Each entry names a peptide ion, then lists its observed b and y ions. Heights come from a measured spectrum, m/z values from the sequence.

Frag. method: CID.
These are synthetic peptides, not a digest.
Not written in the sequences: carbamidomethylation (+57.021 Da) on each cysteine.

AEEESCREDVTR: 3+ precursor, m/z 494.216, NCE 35
- 175.1190 (1.00) <y1>
- 201.0870 (13.00) <b2>
- 330.1296 (2.00) <b3>
- 375.2350 (3.00) <y3>
- 388.2065 (4.00) <y6²⁺>
- 459.1722 (3.00) <b4>
- 468.2218 (5.00) <y7²⁺>
- 511.7378 (14.00) <y8²⁺>
- 553.7064 (2.00) <b9²⁺>
- 576.2591 (18.01) <y9²⁺>
- 619.3046 (2.00) <y5>
- 640.7804 (100.00) <y10²⁺>
- 705.3017 (9.00) <y11²⁺>
- 706.2349 (1.00) <b6>

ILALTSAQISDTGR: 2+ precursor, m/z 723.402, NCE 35
- 227.1754 (12.00) <b2>
- 232.1404 (4.00) <y2>
- 298.2125 (22.00) <b3>
- 333.1881 (18.01) <y3>
- 411.2966 (13.00) <b4>
- 448.2150 (42.99) <y4>
- 467.7331 (4.00) <y9²⁺>
- 512.3442 (13.00) <b5>
- 518.2569 (6.00) <y10²⁺>
- 535.2471 (87.99) <y5>
- 574.7990 (10.00) <y11²⁺>
- 599.3763 (10.00) <b6>
- 610.3175 (25.00) <y12²⁺>
- 648.3311 (49.00) <y6>
- 666.8595 (11.00) <y13²⁺>
- 670.4134 (24.00) <b7>
- 776.3897 (60.01) <y7>
- 798.4720 (22.00) <b8>
- 847.4268 (48.00) <y8>
- 911.5560 (45.00) <b9>
- 934.4589 (81.01) <y9>
- 998.5881 (22.00) <b10>
- 1035.5065 (100.00) <y10>
- 1113.6150 (11.00) <b11>
- 1148.5906 (23.00) <y11>
- 1214.6627 (7.00) <b12>
- 1219.6277 (32.01) <y12>
- 1271.6842 (6.00) <b13>

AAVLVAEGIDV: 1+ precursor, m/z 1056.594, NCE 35
- 355.2340 (2.00) <b4>
- 454.3024 (5.00) <b5>
- 525.3395 (4.00) <b6>
- 532.2613 (2.00) <y5>
- 603.2985 (7.00) <y6>
- 654.3821 (16.00) <b7>
- 702.3668 (3.00) <y7>
- 711.4036 (31.01) <b8>
- 815.4509 (2.00) <y8>
- 824.4876 (100.00) <b9>
- 939.5146 (58.98) <b10>
- 985.5565 (4.00) <y10>

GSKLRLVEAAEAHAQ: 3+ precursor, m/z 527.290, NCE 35
- 218.1135 (4.17) <y2>
- 271.6741 (20.84) <b5²⁺>
- 355.1725 (8.33) <y3>
- 377.7503 (12.50) <b7²⁺>
- 426.2096 (20.84) <y4>
- 442.2716 (12.50) <b8²⁺>
- 477.7902 (12.50) <b9²⁺>
- 513.3087 (16.66) <b10²⁺>
- 519.7643 (16.66) <y10²⁺>
- 542.3409 (33.33) <b5>
- 555.2521 (16.66) <y5>
- 577.8300 (50.00) <b11²⁺>
- 597.8149 (4.17) <y11²⁺>
- 613.3486 (16.66) <b12²⁺>
- 626.2892 (20.84) <y6>
- 654.3569 (37.50) <y12²⁺>
- 655.4250 (12.50) <b6>
- 681.8781 (62.50) <b13²⁺>
- 697.3264 (20.84) <y7>
- 717.3966 (100.00) <b14²⁺>
- 718.4044 (50.00) <y13²⁺>
- 754.4934 (4.17) <b7>
- 826.3690 (12.50) <y8>
- 883.5359 (4.17) <b8>

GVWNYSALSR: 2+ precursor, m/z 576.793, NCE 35
- 175.1190 (2.00) <y1>
- 262.1510 (13.00) <y2>
- 343.1765 (5.00) <b3>
- 375.2350 (9.00) <y3>
- 446.2722 (13.00) <y4>
- 457.2194 (13.00) <b4>
- 498.7485 (100.00) <y8²⁺>
- 533.3042 (35.01) <y5>
- 548.2827 (2.00) <y9²⁺>
- 620.2827 (15.00) <b5>
- 696.3675 (23.00) <y6>
- 707.3148 (5.00) <b6>
- 778.3519 (5.00) <b7>
- 810.4105 (22.00) <y7>
- 891.4359 (14.00) <b8>
- 978.4680 (5.00) <b9>
- 996.4897 (13.00) <y8>

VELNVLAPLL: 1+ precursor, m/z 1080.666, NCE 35
- 555.3137 (1.00) <b5>
- 625.4283 (2.00) <y6>
- 668.3978 (7.00) <b6>
- 739.4713 (16.00) <y7>
- 836.4876 (3.00) <b8>
- 852.5553 (100.00) <y8>
- 949.5717 (2.00) <b9>

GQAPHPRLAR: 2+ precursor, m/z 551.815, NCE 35
- 175.1190 (47.07) <y1>
- 186.0873 (23.54) <b2>
- 246.1561 (2.94) <y2>
- 257.1244 (17.65) <b3>
- 306.7007 (5.88) <y5²⁺>
- 354.1772 (2.94) <b4>
- 359.2401 (23.54) <y3>
- 372.6986 (2.94) <b7²⁺>
- 375.2301 (8.83) <y6²⁺>
- 423.7565 (100.00) <y7²⁺>
- 429.2407 (8.83) <b8²⁺>
- 459.2750 (47.07) <y8²⁺>
- 464.7592 (14.71) <b9²⁺>
- 491.2361 (41.19) <b5>
- 515.3412 (14.71) <y4>
- 523.3043 (17.65) <y9²⁺>
- 588.2889 (5.88) <b6>
- 612.3940 (41.19) <y5>
- 744.3900 (26.46) <b7>
- 846.5057 (11.77) <y7>
- 857.4741 (11.77) <b8>
- 917.5428 (2.94) <y8>
- 928.5112 (91.16) <b9>

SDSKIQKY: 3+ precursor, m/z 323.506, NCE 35
- 182.0812 (6.00) <y1>
- 203.0663 (21.00) <b2>
- 209.6003 (2.00) <b4²⁺>
- 276.1630 (1.00) <y4²⁺>
- 310.1761 (3.00) <y2>
- 383.7265 (100.00) <y6²⁺>
- 394.2191 (9.00) <b7²⁺>
- 438.2347 (2.00) <y3>
- 441.2400 (46.00) <y7²⁺>
- 551.3188 (2.00) <y4>

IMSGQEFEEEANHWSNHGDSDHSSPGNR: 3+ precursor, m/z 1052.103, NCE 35
- 332.1638 (1.41) <b3>
- 389.1853 (1.41) <b4>
- 443.2361 (16.90) <y4>
- 478.7127 (2.82) <y9²⁺>
- 517.2439 (2.82) <b5>
- 530.2681 (9.86) <y5>
- 536.2261 (1.41) <y10²⁺>
- 564.7369 (7.04) <y11²⁺>
- 617.3002 (15.49) <y6>
- 633.2663 (16.90) <y12²⁺>
- 646.2865 (4.23) <b6>
- 690.2878 (7.04) <y13²⁺>
- 733.8038 (12.68) <y14²⁺>
- 754.3591 (71.80) <y7>
- 793.3549 (4.23) <b7>
- 826.8434 (26.75) <y15²⁺>
- 844.8541 (4.23) <b14²⁺>
- 869.3860 (5.64) <y8>
- 888.3701 (5.64) <b15²⁺>
- 895.3729 (28.16) <y16²⁺>
- 922.3975 (14.08) <b8>
- 945.3916 (8.45) <b16²⁺>
- 952.3943 (26.75) <y17²⁺>
- 956.4180 (53.51) <y9>
- 987.9129 (18.31) <y18²⁺>
- 1013.9210 (5.64) <b17²⁺>
- 1042.4318 (9.86) <b18²⁺>
- 1071.4449 (8.45) <y10>
- 1099.9452 (23.95) <b19²⁺>
- 1116.9556 (25.36) <y20²⁺>
- 1128.4664 (22.54) <y11>
- 1143.4613 (2.82) <b20²⁺>
- 1180.4827 (8.45) <b10>
- 1181.4768 (30.98) <y21²⁺>
- 1200.9747 (52.13) <b21²⁺>
- 1251.5198 (5.64) <b11>
- 1255.0110 (70.43) <y22²⁺>
- 1265.5254 (7.04) <y12>
- 1269.5042 (21.13) <b22²⁺>
- 1313.0203 (8.45) <b23²⁺>
- 1319.5323 (32.39) <y23²⁺>
- 1356.5363 (1.41) <b24²⁺>
- 1365.5627 (7.04) <b12>
- 1379.5682 (4.23) <y13>
- 1383.5616 (8.45) <y24²⁺>
- 1405.0626 (9.86) <b25²⁺>
- 1412.0724 (9.86) <y25²⁺>
- 1433.5734 (4.23) <b26²⁺>
- 1455.5884 (100.00) <y26²⁺>
- 1466.6003 (7.04) <y14>
- 1490.5948 (8.45) <b27²⁺>
- 1502.6216 (12.68) <b13>
- 1521.1086 (4.23) <y27²⁺>
- 1652.6797 (2.82) <y15>
- 1688.7009 (8.45) <b14>
- 1775.7330 (4.23) <b15>
- 1789.7385 (2.82) <y16>
- 1889.7759 (2.82) <b16>

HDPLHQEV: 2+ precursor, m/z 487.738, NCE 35
- 247.1288 (2.00) <y2>
- 253.0931 (42.99) <b2>
- 300.6481 (2.00) <b5²⁺>
- 350.1459 (2.00) <b3>
- 364.6774 (31.01) <b6²⁺>
- 375.1874 (6.00) <y3>
- 419.2087 (1.00) <y7²⁺>
- 429.1987 (100.00) <b7²⁺>
- 463.2299 (7.00) <b4>
- 512.2463 (7.00) <y4>
- 600.2889 (20.00) <b5>
- 722.3832 (47.00) <y6>
- 728.3475 (9.00) <b6>
- 837.4101 (7.00) <y7>

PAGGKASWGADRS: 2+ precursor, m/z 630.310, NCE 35
- 226.1186 (5.00) <b3>
- 262.1510 (17.00) <y2>
- 283.1401 (10.00) <b4>
- 377.1779 (5.00) <y3>
- 378.1954 (2.00) <b8²⁺>
- 411.2350 (27.00) <b5>
- 448.2150 (6.00) <y4>
- 482.2722 (11.00) <b6>
- 489.2436 (7.00) <y9²⁺>
- 499.7382 (3.00) <b11²⁺>
- 505.2365 (32.01) <y5>
- 517.7543 (13.00) <y10²⁺>
- 546.2651 (58.01) <y11²⁺>
- 569.3042 (22.00) <b7>
- 577.7887 (52.00) <b12²⁺>
- 581.7836 (39.99) <y12²⁺>
- 691.3158 (29.00) <y6>
- 755.3835 (16.00) <b8>
- 778.3478 (81.01) <y7>
- 812.4050 (4.00) <b9>
- 849.3849 (100.00) <y8>
- 883.4421 (5.00) <b10>
- 977.4799 (9.00) <y9>
- 998.4690 (21.00) <b11>
- 1034.5013 (6.00) <y10>
- 1091.5228 (20.00) <y11>
- 1162.5599 (6.00) <y12>

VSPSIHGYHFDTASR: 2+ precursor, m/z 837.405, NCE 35
- 417.1987 (2.00) <y7²⁺>
- 434.2358 (20.00) <y4>
- 484.2766 (1.00) <b5>
- 549.2627 (6.00) <y5>
- 595.7705 (20.00) <y10²⁺>
- 621.3355 (11.00) <b6>
- 652.3126 (6.00) <y11²⁺>
- 678.3569 (4.00) <b7>
- 695.8286 (3.00) <y12²⁺>
- 696.3311 (11.00) <y6>
- 744.3549 (100.00) <y13²⁺>
- 787.8710 (14.00) <y14²⁺>
- 978.4792 (5.00) <b9>
- 996.4534 (8.00) <y8>
- 1053.4749 (45.00) <y9>
- 1125.5476 (3.00) <b10>
- 1190.5337 (32.01) <y10>
- 1240.5746 (14.00) <b11>
- 1303.6178 (1.00) <y11>
- 1390.6498 (2.00) <y12>

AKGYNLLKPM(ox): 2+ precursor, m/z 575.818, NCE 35
- 200.1394 (31.81) <b2>
- 263.1060 (45.46) <y2>
- 391.2010 (36.35) <y3>
- 420.2242 (9.09) <b4>
- 444.7687 (4.54) <b8²⁺>
- 447.7413 (9.09) <y7²⁺>
- 476.2520 (45.46) <y8²⁺>
- 493.2951 (13.64) <b9²⁺>
- 504.2850 (77.29) <y4>
- 534.2671 (18.18) <b5>
- 540.2995 (59.08) <y9²⁺>
- 617.3691 (18.18) <y5>
- 647.3511 (13.64) <b6>
- 731.4120 (45.46) <y6>
- 760.4352 (36.35) <b7>
- 888.5302 (59.08) <b8>
- 894.4753 (18.18) <y7>
- 951.4968 (100.00) <y8>

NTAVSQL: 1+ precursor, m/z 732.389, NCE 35
- 216.0979 (21.00) <b2>
- 260.1605 (6.00) <y2>
- 287.1350 (42.99) <b3>
- 347.1925 (28.00) <y3>
- 386.2034 (100.00) <b4>
- 446.2609 (23.00) <y4>
- 473.2354 (34.01) <b5>
- 517.2980 (21.00) <y5>
- 601.2940 (87.01) <b6>
- 618.3457 (7.00) <y6>